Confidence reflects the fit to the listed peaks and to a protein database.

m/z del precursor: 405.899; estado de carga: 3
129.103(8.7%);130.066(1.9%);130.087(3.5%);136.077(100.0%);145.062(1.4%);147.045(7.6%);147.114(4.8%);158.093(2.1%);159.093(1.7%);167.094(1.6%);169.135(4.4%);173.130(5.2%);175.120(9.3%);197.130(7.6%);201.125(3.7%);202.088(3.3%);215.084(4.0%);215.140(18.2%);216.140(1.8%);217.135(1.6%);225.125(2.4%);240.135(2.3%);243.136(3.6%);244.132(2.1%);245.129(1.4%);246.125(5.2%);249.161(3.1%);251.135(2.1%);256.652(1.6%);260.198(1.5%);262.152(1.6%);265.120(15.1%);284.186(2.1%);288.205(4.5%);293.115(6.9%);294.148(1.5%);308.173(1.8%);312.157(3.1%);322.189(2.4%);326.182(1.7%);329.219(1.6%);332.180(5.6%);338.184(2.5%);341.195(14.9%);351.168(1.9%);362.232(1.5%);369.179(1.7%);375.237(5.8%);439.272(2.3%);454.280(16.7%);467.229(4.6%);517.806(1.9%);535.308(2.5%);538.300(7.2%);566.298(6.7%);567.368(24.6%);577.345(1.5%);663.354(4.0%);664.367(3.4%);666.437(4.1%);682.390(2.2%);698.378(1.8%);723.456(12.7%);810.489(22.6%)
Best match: YELSGVLLH[Carbamidomethyl]K
Posterior probability: 0.90
PTMs: carbamidomethylation on H9 | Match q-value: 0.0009 | Measured neutral mass: 1214.675 Da
Ions assigned:
129.103(8.7%) <y1-H2O>;130.066(1.9%) <?>;130.087(3.5%) <y1-NH3>;136.077(100.0%) <immonium Y>;145.062(1.4%) <internal-SG>;147.045(7.6%) <?>;147.114(4.8%) <y1>;158.093(2.1%) <?>;159.093(1.7%) <?>;167.094(1.6%) <?>;169.135(4.4%) <?>;173.130(5.2%) <internal-LS-CO>;175.120(9.3%) <?>;197.130(7.6%) <?>;201.125(3.7%) <internal-LS>;202.088(3.3%) <?>;215.084(4.0%) <?>;215.140(18.2%) <internal-EL-CO>;216.140(1.8%) <?>;217.135(1.6%) <?>;225.125(2.4%) <internal-EL-H2O>;240.135(2.3%) <?>;243.136(3.6%) <internal-EL>;244.132(2.1%) <internal-SGV>;245.129(1.4%) <?>;246.125(5.2%) <?>;249.161(3.1%) <?>;251.135(2.1%) <?>;256.652(1.6%) <?>;260.198(1.5%) <?>;262.152(1.6%) <?>;265.120(15.1%) <a2>;284.186(2.1%) <y4(2+)>;288.205(4.5%) <?>;293.115(6.9%) <b2>;294.148(1.5%) <?>;308.173(1.8%) <internal-LH[Carbamidomethyl]>;312.157(3.1%) <?>;322.189(2.4%) <?>;326.182(1.7%) <?>;329.219(1.6%) <?>;332.180(5.6%) <?>;338.184(2.5%) <?>;341.195(14.9%) <y2>;351.168(1.9%) <?>;362.232(1.5%) <y6(2+)>;369.179(1.7%) <?>;375.237(5.8%) <?>;439.272(2.3%) <?>;454.280(16.7%) <y3>;467.229(4.6%) <?>;517.806(1.9%) <y9-H2O(2+)>;535.308(2.5%) <?>;538.300(7.2%) <?>;566.298(6.7%) <?>;567.368(24.6%) <y4>;577.345(1.5%) <?>;663.354(4.0%) <?>;664.367(3.4%) <?>;666.437(4.1%) <y5>;682.390(2.2%) <?>;698.378(1.8%) <?>;723.456(12.7%) <y6>;810.489(22.6%) <y7>

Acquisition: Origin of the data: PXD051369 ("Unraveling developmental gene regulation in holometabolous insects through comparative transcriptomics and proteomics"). Sample organism: Bombyx mori. The sample: material: whole animal; time: egg, freshly laid (white); stage: egg. Digestion enzyme: trypsin. Run on Orbitrap Exploris 480, fragmented with HCD.